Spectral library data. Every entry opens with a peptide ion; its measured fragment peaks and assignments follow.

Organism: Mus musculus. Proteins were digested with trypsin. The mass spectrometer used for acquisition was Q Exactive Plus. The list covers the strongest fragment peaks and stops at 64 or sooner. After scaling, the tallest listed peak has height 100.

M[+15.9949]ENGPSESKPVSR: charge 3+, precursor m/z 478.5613
(102.056 4) [immonium E]
(109.077 20)
(110.072 27)
(111.093 6)
(116.071 8)
(129.103 85)
(130.086 8)
(133.043 7)
(136.076 20)
(136.087 15)
(147.055 9)
(147.113 22)
(157.097 4)
(158.092 5) [y1-17]
(167.081 4)
(173.129 5)
(175.119 31) [y1]
(185.092 8)
(197.129 5)
(213.088 14) [b2-64]
(216.135 17)
(229.640 6) [y4^2+]
(240.197 4)
(249.091 14) [a2]
(262.152 6) [y2]
(277.084 6) [b2]
(278.154 18)
(307.145 7)
(358.209 6)
(371.155 5) [internal GPSE]
(417.210 8)
(456.231 6)
(458.273 100) [y4]
(460.231 20)
(483.593 5)
(493.765 5) [y9^2+]
(522.275 7) [y10^2+]
(537.244 7)
(567.257 5)
(597.281 15)
(638.289 15)
(648.804 6)
(669.284 7)
(673.397 14) [y6]
(792.397 7)
Estimated confidence: confident, 99%

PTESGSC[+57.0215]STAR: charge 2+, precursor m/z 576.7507
(91.055 53)
(93.070 25)
(105.070 12)
(107.049 28)
(117.070 47)
(121.064 10)
(133.065 11)
(143.086 10)
(145.064 64)
(147.080 15)
(152.070 13)
(161.059 13)
(171.080 15)
(171.112 62) [a2]
(173.059 14)
(175.119 10) [y1]
(181.097 43) [b2-18]
(199.107 42) [b2]
(203.102 10)
(310.139 30) [b3-18]
(415.176 11) [b4]
(436.189 13)
(443.168 10)
(446.177 10)
(456.928 24)
(463.686 11)
(467.191 26)
(475.701 10)
(477.192 11)
(486.202 12)
(488.205 11)
(490.199 31)
(505.203 12)
(508.209 28)
(509.363 10)
(510.209 27)
(517.206 12)
(519.209 15) [y10-18^2+]
(524.213 12)
(528.850 10)
(530.215 13)
(535.217 15)
(535.850 11)
(550.619 11)
(551.226 12)
(553.230 12)
(558.226 11)
(558.342 11)
(558.724 14)
(566.230 15)
(574.546 12)
(579.800 14)
(596.231 27)
(614.249 27)
(620.580 13)
(636.247 12)
(652.259 13)
(664.007 12)
(681.292 13) [y6]
(738.314 39) [y7]
(825.347 100) [y8]
(936.373 13) [y9-18]
(954.394 89) [y9]
(1055.439 83) [y10]
Estimated confidence: confident, 99%

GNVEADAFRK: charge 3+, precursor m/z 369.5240
(84.045 15) [immonium E-18]
(84.081 100) [immonium K-17]
(86.097 55)
(87.079 5)
(88.040 9) [immonium D]
(102.055 19) [immonium E]
(110.072 15)
(112.087 6) [immonium R-17]
(115.050 5)
(120.081 27) [immonium F]
(123.080 6)
(127.050 22)
(129.102 60) [y1-18]
(130.086 17) [y1-17]
(136.075 22)
(141.066 9)
(141.102 12)
(147.113 26) [y1]
(154.122 8)
(155.045 15) [b2-17]
(155.081 8)
(159.076 11)
(169.097 16)
(172.071 25) [b2]
(173.092 7)
(175.119 20)
(186.124 6)
(187.071 10)
(201.123 16)
(204.134 12)
(223.093 13)
(226.118 34)
(229.117 7)
(249.098 6)
(256.166 6)
(260.197 9)
(261.162 9) [y4^2+]
(270.191 12)
(288.202 24)
(298.102 5)
(318.678 7) [y5^2+]
(324.678 18)
(327.077 58)
(330.678 33)
(333.191 21)
(339.193 9)
(351.193 6)
(354.194 12) [y6^2+]
(390.212 12)
(393.224 7)
(402.210 6)
(409.711 16) [y7-18^2+]
(418.239 10)
(450.281 16) [y3]
(500.249 6)
(514.243 7)
(521.319 21) [y4]
(537.281 24)
(549.280 11)
(579.281 6)
(636.344 18) [y5]
(665.373 6)
(707.380 23) [y6]
(708.393 7)
Estimated confidence: confident, 99%

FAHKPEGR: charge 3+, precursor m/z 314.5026
(70.066 11) [immonium P]
(72.082 3)
(84.045 3) [immonium E-18]
(84.081 10) [immonium K-17]
(86.097 8)
(88.040 2)
(91.055 7)
(102.055 2) [immonium E]
(110.072 26) [immonium H]
(112.087 3) [immonium R-17]
(119.049 1)
(120.081 100) [immonium F]
(129.102 18)
(130.086 2)
(136.076 9)
(138.066 2)
(147.113 3)
(149.023 3)
(166.060 3)
(175.119 6) [y1]
(181.108 6) [internal AH-28]
(191.118 11) [a2]
(192.077 7)
(209.103 23) [internal AH]
(219.113 2) [b2]
(232.140 12) [y2]
(234.145 2)
(248.149 3)
(266.161 8) [internal HK]
(269.106 2)
(312.179 2)
(337.198 2) [internal AHK]
(361.181 3) [y3]
(362.199 4) [y6^2+]
(383.215 1)
(388.691 2)
(397.715 3) [y7^2+]
(440.223 2) [y4-18]
(441.210 2) [y4-17]
(458.235 43) [y4]
(479.219 2)
(586.330 16) [y5]
Estimated confidence: confident, 99%

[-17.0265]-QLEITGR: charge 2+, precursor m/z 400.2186
(56.050 2)
(60.045 3)
(66.519 2)
(69.070 3)
(70.066 72)
(72.081 27)
(74.060 7) [immonium T]
(84.045 21) [a1]
(84.081 30)
(86.097 100) [immonium L/I]
(87.056 3)
(88.040 3)
(97.065 9)
(102.055 37) [immonium E]
(104.053 2)
(109.065 3)
(110.072 15)
(112.087 4) [immonium R-17]
(115.075 3)
(115.086 2)
(120.081 18)
(123.080 6)
(129.102 15)
(130.086 3)
(136.076 12)
(137.096 3)
(139.075 3)
(140.107 3)
(143.118 9)
(147.112 7)
(158.092 8) [y1-17]
(167.082 4)
(169.085 4)
(175.119 33) [y1]
(179.105 2)
(184.107 2)
(185.165 7)
(187.143 2) [internal IT-28]
(197.128 43) [a2]
(199.180 7)
(212.102 11)
(213.159 3)
(215.139 9) [internal IT]
(225.124 16) [b2]
(232.140 23) [y2]
(243.133 2) [internal LE]
(244.165 10)
(302.149 3)
(312.177 2)
(326.169 6) [a3]
(333.187 54) [y3]
(337.165 2)
(354.163 4) [b3]
(365.160 2)
(382.219 3)
(425.261 7)
(446.272 25) [y4]
(459.266 4)
(557.303 6) [y5-18]
(575.314 9) [y5]
(588.323 10)
(671.346 7)
(685.338 3)
(702.368 12)
Estimated confidence: confident, 99%